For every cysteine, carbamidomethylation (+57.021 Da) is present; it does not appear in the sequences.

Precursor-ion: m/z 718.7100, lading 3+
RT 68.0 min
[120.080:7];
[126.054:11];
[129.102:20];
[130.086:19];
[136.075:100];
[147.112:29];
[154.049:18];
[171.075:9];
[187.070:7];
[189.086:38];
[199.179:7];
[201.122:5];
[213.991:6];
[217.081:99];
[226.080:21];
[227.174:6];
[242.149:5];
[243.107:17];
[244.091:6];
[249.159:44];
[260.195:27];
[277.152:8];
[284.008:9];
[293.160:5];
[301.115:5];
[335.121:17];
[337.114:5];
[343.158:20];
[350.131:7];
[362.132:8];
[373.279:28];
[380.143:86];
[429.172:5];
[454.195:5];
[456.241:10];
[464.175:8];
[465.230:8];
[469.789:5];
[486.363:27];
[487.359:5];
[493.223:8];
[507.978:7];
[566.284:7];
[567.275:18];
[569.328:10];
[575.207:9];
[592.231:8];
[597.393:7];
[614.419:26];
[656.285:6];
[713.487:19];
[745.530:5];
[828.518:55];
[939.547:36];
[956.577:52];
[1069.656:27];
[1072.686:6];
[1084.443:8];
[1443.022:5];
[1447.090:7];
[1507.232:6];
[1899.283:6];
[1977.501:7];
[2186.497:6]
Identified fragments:
mz,ion
147.112,y1 +K
260.195,y2 +L
373.279,y3 +L
486.363,y4 +I
614.419,y5 +Q
713.487,y6 +V
828.518,y7 +D
956.577,y8 +Q
1069.656,y9 +L
217.081,b2 +SE
380.143,b3 +Y
493.223,b4 +I
656.285,b5 +Y
1084.443,b9
129.102,y1-H2O
130.086,y1-NH3
597.393,y5-NH3
939.547,y8-NH3
469.789,y8-H2O(2+)
362.132,b3-H2O
189.086,a2
465.230,a4
187.070,internal-GE
199.179,internal-IL-CO
226.080,internal-EN-H2O
227.174,internal-IL
242.149,internal-QL
243.107,internal-NQ
244.091,internal-EN
249.159,internal-YI-CO
277.152,internal-YI
301.115,internal-GEN
343.158,internal-QDV
350.131,internal-YGE
429.172,internal-GENQ
456.241,internal-LQDV
464.175,internal-YGEN
136.075,Imm-Y
Likeliest peptide: SEYIYGENQLQDVQILLK isolated at M+1 (90%)
Mods: none
Intensity explained: 81%
Source protein: UBX domain-containing protein 2B (UBXN2B, Q14CS0)
Residues: 130-147
Measured neutral mass: 2153.108 Da (M+1 peak)
Residues the ladder does not order: S1-E2, G6-Q9

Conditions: Sample from Homo sapiens. Protease: trypsin. The spectra were recorded with HCD fragmentation.